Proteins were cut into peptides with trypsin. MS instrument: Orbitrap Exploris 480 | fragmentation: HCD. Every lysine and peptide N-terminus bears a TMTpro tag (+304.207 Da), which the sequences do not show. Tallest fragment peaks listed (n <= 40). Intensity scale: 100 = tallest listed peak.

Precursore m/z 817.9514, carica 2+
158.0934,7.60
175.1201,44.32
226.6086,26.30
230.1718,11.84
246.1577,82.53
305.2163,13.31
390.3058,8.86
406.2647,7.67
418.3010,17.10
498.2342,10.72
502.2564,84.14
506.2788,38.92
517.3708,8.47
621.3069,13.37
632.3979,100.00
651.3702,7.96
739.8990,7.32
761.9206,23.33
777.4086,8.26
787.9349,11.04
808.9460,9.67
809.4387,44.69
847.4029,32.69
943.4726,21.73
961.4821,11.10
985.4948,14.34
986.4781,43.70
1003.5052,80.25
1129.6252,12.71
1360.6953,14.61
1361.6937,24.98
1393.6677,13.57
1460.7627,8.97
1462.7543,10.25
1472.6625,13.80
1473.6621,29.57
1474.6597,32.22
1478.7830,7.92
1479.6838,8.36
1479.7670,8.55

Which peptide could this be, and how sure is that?
LVDPERDMSLR (0.99)

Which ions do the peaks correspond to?
158.0934 (y1-NH3) | 175.1201 (y1) | 305.2163 (intact tag) | 390.3058 (a1) | 418.3010 (b1) | 498.2342 (internal DPER) | 502.2564 (y8++) | 506.2788 (y4) | 517.3708 (b2) | 621.3069 (y5) | 632.3979 (b3) | 777.4086 (y6) | 808.9460 (p-H2O++) | 809.4387 (p-NH3++) | 985.4948 (y8-H2O) | 986.4781 (y8-NH3) | 1003.5052 (y8) | 1129.6252 (b7)

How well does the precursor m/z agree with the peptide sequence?
By calculation the m/z is 817.9464, which means an error of +6.1 ppm.